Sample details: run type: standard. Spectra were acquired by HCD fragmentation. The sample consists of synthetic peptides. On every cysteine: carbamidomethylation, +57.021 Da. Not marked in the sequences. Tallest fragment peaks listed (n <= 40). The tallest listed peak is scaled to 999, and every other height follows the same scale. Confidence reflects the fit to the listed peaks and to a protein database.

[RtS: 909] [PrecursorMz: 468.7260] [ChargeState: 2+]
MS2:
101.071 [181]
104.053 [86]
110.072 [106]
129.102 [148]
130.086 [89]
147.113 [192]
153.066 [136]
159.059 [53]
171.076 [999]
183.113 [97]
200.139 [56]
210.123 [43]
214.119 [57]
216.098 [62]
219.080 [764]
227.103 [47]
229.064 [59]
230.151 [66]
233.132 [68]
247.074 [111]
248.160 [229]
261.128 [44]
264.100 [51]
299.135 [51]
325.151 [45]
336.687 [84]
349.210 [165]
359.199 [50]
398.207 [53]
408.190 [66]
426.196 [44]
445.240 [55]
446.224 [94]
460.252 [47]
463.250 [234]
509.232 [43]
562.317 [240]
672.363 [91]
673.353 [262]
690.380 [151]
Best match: DMQVNTTK
P(correct): 99%
Precursor error: -0.8 ppm
Bond coverage: 6 of 7
Observed mass: 935.437 Da
Fragment annotation: y1 at 147.113, y2 at 248.160, y3 at 349.210, y4 at 463.250, y5 at 562.317, y6 at 690.380, b2 at 247.074, y1-H2O at 129.102, y1-NH3 at 130.086, y2-H2O at 230.151, y4-H2O at 445.240, y4-NH3 at 446.224, y6-H2O at 672.363, y6-NH3 at 673.353, y6-H2O²⁺ at 336.687, b2-H2O at 229.064, a2 at 219.080, internal-VN at 214.119, internal-NT at 216.098, immonium Q at 101.071, immonium M at 104.053